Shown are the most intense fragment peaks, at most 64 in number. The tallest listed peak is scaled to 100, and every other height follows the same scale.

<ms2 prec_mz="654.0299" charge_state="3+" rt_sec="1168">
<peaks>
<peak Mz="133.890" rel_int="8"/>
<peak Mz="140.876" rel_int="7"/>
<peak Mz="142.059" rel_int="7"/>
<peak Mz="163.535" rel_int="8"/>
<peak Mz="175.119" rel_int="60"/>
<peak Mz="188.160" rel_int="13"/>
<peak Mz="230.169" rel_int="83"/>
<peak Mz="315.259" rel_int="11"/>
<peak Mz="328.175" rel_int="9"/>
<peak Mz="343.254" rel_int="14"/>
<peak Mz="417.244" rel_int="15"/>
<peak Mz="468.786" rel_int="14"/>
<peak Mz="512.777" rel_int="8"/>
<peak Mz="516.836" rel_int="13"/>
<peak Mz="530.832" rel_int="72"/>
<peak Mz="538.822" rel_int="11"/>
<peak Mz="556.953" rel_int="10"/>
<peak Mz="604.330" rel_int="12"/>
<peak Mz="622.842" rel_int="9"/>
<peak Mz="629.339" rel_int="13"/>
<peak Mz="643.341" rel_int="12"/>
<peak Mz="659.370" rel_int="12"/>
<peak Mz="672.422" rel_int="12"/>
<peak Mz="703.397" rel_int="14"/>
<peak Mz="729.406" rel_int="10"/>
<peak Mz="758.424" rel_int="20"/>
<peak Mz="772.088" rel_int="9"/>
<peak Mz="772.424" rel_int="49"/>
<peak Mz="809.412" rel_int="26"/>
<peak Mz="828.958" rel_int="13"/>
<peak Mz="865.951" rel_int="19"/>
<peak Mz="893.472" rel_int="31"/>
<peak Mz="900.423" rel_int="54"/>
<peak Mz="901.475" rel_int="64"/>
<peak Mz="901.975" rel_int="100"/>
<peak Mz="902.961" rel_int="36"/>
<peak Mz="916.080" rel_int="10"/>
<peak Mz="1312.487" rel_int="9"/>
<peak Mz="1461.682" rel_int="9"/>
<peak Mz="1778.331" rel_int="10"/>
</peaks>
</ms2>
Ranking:
1. (+229.16)-LC(+57.02)TVK(+229.16)PC(+57.02)PELER, very high, 99%
Chemical formula: C79[13C]8H148N20[15N]2O24S2; Precursor mass error: -0.4 ppm; Intensity explained: 55%; Backbone bonds with an ion: 9 of 11
Labelled peaks: 175.119 -> y1 +R, 417.244 -> y3 +LE, 643.341 -> y5 +PE, 900.423 -> y7 +PC(+57.02), 629.339 -> y8^2 +K(+229.16), 729.406 -> y10^2 +TV, 809.412 -> y11^2 +C(+57.02), 343.254 -> b1 +(+229.16)-L, 604.330 -> b3 +C(+57.02)T, 703.397 -> b4 +V, 530.832 -> b5^2 +K(+229.16), 659.370 -> b7^2 +PC(+57.02), 772.424 -> b9^2 +PE, 828.958 -> b10^2 +L, 893.472 -> b11^2 +E, 315.259 -> a1, 230.169 -> cleaved tag

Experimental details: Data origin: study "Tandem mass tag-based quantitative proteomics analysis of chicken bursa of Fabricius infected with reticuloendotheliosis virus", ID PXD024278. The sample was obtained from Gallus gallus. The study examines how reticuloendotheliosis virus infection changes the proteome of the chicken bursa of Fabricius over time. Uninfected control chickens were compared with chickens 7, 14, 21 and 28 days after intraperitoneal infection, three chickens per group, using TMT labelling with all groups pooled in each multiplexed set. Sample details: strain: specific-pathogen-free chicken; material: bursa of Fabricius; fraction: 5. enzyme=trypsin. The fragmentation method was HCD, and the measurements were made on Q Exactive Plus.